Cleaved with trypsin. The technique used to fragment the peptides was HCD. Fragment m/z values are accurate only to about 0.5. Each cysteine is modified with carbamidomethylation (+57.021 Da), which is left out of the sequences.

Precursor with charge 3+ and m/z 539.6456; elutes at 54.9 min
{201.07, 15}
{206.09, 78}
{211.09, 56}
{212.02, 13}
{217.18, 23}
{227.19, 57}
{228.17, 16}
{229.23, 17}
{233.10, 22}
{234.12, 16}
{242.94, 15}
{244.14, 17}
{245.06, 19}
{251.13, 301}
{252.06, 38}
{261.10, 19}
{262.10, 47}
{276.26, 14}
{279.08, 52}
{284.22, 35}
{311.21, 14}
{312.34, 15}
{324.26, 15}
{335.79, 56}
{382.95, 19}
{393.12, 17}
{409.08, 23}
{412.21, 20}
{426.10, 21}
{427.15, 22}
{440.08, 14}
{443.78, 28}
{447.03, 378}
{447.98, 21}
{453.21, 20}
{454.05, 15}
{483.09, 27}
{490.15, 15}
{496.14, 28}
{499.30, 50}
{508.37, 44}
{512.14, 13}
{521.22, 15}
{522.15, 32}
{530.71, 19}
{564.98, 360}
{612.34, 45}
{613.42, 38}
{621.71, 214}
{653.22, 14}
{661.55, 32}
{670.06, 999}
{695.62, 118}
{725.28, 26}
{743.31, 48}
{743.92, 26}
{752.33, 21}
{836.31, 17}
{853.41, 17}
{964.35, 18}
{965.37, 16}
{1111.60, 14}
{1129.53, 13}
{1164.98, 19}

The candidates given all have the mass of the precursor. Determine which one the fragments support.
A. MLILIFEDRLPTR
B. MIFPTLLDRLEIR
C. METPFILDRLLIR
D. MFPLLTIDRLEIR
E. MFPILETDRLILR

MFPILETDRLILR, option E.

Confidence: confident
Interpreted peaks:
335.79	y(5)^2
443.78	y(7)^2
508.37	y(8)^2
564.98	y(9)^2
621.71	y(10)^2
670.06	y(11)^2
447.03	y(11)^3
743.31	y(12)^2
279.08	b(2)
499.30	y(8)-18^2
612.34	y(10)-18^2
251.13	a(2)